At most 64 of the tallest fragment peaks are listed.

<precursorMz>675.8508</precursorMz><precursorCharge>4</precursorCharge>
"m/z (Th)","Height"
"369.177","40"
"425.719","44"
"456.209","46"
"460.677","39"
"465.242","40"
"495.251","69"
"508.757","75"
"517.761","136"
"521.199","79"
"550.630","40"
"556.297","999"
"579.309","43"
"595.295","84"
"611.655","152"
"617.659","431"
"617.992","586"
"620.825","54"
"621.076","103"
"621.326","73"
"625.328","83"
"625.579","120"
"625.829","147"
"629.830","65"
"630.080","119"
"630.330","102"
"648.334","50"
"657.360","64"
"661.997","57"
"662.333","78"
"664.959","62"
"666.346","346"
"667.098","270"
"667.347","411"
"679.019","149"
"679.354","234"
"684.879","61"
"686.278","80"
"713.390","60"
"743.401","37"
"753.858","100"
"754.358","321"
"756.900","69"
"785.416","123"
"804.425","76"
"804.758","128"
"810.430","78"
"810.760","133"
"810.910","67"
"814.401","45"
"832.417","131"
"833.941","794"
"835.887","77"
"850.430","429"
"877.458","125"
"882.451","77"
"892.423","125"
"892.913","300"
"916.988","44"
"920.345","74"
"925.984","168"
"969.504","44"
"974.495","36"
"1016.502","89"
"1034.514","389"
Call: SPSPSPLPSPSPGSGPSAGPRRPFQQK
Confidence: very likely, 90%
Also possible: nothing close
PTMs: none
Backbone bonds with an ion: 13 of 26
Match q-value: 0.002
Protein: SH3 and multiple ankyrin repeat domains protein 3 (Shank3, Q4ACU6)
Observed mass: 2699.374 Da
Order not shown by the fragments: S1-P2, P6-L7, P16-K27
Assignments: 684.879 [y12 2+]; 713.390 [y13 2+]; 756.900 [y14 2+]; 785.416 [y15 2+]; 833.941 [y16 2+]; 556.297 [y16 3+]; 877.458 [y17 2+]; 925.984 [y18 2+]; 617.659 [y18 3+]; 969.504 [y19 2+]; 679.019 [y20 3+]; 810.430 [y24 3+]; 629.830 [y25 4+]; 369.177 [b4]; 456.209 [b5]; 666.346 [b7]; 850.430 [b9]; 1034.514 [b11]; 630.330 [y5-NH3]; 916.988 [y18-H2O 2+]; 648.334 [b7-H2O]; 832.417 [b9-H2O]; 1016.502 [b11-H2O]; 579.309 [PSPSPL internal]; 617.992 [y18 3+ 13C]; 630.080 [y25 4+ 13C]; 679.354 [y20 3+ 13C]; 810.760 [y24 3+ 13C]

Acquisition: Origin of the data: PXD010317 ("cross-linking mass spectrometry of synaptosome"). Sample organism: Mus musculus. Cross-linking mass spectrometry with the MS-cleavable cross-linker DSSO was used to map protein-protein interactions and complex architecture in synaptosome and microsome fractions from mouse hippocampus and cerebellum. Each preparation was fractionated by strong cation exchange and the later, higher-charged fractions were analysed by LC-MS. The sample: run type: fraction series; strain: C57BL/6; material: hippocampus; extract: synaptosome fraction; treatment: DSSO cross-linking; fraction: SCX fraction 17. Enzymatic digestion was performed using trypsin. Setup: LTQ Orbitrap Elite, CID.